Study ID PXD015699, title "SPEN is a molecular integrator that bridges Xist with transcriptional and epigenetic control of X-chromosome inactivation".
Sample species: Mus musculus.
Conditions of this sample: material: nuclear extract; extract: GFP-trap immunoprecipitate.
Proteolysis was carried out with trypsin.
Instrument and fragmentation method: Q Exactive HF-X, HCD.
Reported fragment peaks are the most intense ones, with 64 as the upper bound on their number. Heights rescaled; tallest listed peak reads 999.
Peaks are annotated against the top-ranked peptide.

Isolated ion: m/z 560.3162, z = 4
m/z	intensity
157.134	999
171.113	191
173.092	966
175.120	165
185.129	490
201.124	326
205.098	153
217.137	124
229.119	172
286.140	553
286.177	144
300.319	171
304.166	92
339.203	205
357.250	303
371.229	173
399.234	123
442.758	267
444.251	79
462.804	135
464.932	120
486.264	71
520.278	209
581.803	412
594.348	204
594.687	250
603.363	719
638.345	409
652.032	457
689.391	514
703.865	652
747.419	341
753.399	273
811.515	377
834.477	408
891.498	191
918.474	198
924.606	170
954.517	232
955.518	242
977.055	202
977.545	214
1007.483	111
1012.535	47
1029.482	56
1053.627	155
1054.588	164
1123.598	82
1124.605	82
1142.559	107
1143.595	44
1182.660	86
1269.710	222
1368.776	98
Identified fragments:
  357.250 y3 +PLK
  811.515 y7
  924.606 y8 +L
  462.804 y8++
  1269.710 y11 +SEE
  1368.776 y12 +V
  834.477 y15++ +GNK
  594.348 y16+++ +I
  689.391 y19+++ +LGD
  173.092 b2 +TA
  286.177 b3 +L
  520.278 b11-NH3++
  286.140 LGD internal
  399.234 GNKV internal
  594.687 y16+++ M+1
Peptide matches:
1. TALGDIGNKVSEELQARVPLK (near certain, 99%)
Elemental formula: C97H168N28O32; Precursor mass error: -1.0 ppm; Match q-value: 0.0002; Species: Mus musculus; Precursor neutral mass: 2237.236 Da